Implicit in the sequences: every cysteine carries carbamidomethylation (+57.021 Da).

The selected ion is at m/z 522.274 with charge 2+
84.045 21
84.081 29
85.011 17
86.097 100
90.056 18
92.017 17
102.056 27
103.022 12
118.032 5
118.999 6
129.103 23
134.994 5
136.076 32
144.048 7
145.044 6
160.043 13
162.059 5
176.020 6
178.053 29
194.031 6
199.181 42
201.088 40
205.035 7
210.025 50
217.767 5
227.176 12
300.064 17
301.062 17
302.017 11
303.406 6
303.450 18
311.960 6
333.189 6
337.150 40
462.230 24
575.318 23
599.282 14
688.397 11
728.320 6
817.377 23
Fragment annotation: no ion series assigned
Potential peptides: no peptide assigned
Observed mass: 1042.533 Da

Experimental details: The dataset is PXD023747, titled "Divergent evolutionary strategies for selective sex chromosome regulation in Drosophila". The origin of the sample is Drosophila virilis. Sample details: treatment: FLAG pull-down of MSL2vir-FLAG; extract: anti-FLAG affinity purification, on-bead tryptic digest. Digestion protease: trypsin. Acquisition: HCD on Q Exactive HF.